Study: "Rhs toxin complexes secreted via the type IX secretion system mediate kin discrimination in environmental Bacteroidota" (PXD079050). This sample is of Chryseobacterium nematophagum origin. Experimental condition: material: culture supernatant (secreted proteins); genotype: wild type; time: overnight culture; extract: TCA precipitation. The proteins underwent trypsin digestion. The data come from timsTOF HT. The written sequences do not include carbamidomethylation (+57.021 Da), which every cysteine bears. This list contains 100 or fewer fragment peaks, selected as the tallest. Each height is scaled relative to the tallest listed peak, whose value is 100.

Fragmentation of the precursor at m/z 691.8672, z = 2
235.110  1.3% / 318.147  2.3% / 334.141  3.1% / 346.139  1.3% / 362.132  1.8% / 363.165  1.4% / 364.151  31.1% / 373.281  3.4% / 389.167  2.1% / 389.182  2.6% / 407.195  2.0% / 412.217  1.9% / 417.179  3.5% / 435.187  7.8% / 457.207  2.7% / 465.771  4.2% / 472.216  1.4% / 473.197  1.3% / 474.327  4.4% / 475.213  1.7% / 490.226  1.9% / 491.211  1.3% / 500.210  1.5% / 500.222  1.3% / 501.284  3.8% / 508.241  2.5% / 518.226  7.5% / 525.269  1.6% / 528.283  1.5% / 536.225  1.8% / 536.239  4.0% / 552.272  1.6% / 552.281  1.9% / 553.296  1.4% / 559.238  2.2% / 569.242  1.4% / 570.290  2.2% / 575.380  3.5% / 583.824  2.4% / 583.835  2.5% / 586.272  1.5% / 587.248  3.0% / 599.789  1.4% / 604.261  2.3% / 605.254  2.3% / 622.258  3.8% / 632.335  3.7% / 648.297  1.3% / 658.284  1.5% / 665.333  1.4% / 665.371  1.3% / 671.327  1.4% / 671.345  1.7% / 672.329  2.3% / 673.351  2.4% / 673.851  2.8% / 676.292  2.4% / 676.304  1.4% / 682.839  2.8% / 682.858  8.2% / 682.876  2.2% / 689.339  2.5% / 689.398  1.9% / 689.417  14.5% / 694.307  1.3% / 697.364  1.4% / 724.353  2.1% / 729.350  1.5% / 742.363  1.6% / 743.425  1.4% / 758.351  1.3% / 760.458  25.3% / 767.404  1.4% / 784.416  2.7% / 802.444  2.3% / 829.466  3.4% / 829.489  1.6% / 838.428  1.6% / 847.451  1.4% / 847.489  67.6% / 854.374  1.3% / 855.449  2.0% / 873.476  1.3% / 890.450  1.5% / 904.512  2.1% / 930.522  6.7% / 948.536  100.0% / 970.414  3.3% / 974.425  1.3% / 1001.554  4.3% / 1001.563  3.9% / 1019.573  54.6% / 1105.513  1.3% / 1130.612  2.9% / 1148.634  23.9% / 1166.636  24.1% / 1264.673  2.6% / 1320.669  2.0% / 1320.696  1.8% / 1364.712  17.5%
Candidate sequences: {"TN(+0.98)FATSANTTLLK": "95%"}
Modifications: deamidation on N2; Elemental formula: C60H99N15O22; Calculated monoisotopic mass: 1381.7089 Da; Matched intensity: 74%; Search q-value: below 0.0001; Source protein: T9SS C-terminal target domain-containing protein (D1632_04965, A0A3M7LFJ5); Location: 82-94; Taxon: Chryseobacterium nematophagum; Residues whose order the peaks leave open: T1-N2, L11-K13
Fragment matches: 334.14 int N(+0.98)FA, 346.14 b3-H2O, 364.15 b3, 373.28 y3, 407.20 a4, 417.18 b4-H2O, 435.19 b4, 465.77 y9-H2O^2, 474.33 y4, 501.28 y10-H2O^2, 508.24 a5, 518.23 b5-H2O, 536.24 b5, 575.38 y5, 583.82 y11^2, 605.25 b6-H2O, 632.34 y12-H2O^2, 676.29 b7-H2O, 682.86 prec-H2O^2, 689.42 y6, 694.31 b7, 743.43 y7-NH3, 760.46 y7, 829.49 y8-H2O, 847.49 y8, 930.52 y9-H2O, 948.54 y9, 1001.56 y10-H2O, 1019.57 y10, 1105.51 b11-H2O, 1148.63 y11-H2O, 1166.64 y11